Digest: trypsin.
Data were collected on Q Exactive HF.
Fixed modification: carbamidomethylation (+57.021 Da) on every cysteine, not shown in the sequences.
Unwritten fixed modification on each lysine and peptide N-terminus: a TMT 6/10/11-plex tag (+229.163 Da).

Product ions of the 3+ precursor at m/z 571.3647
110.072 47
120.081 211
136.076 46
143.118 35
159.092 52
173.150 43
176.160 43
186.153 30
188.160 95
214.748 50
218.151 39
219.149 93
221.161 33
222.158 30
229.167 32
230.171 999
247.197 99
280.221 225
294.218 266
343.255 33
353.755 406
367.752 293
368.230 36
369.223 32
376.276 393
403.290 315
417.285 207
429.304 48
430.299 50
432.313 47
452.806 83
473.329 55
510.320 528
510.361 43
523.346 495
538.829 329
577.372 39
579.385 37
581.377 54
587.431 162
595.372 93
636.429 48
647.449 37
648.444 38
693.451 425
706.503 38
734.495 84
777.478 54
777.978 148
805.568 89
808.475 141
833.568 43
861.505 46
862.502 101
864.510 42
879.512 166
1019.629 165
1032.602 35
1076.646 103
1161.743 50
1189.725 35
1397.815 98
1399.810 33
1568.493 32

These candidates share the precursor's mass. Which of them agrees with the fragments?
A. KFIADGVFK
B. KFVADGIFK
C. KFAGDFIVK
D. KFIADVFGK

B, KFVADGIFK.

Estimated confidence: high, 99%
Peak identities:
| m/z | ion |
|---|---|
| 376.276 | y1 |
| 523.346 | y2 |
| 636.429 | y3 |
| 693.451 | y4 |
| 808.475 | y5 |
| 879.512 | y6 |
| 587.431 | b1 |
| 294.218 | b1^2 |
| 734.495 | b2 |
| 367.752 | b2^2 |
| 833.568 | b3 |
| 417.285 | b3^2 |
| 452.806 | b4^2 |
| 1019.629 | b5 |
| 510.320 | b5^2 |
| 1076.646 | b6 |
| 538.829 | b6^2 |
| 1189.725 | b7 |
| 595.372 | b7^2 |
| 861.505 | y6-18 |
| 706.503 | a2 |
| 805.568 | a3 |
| 1161.743 | a7 |
| 120.081 | imm F |
| 230.171 | cleaved tag |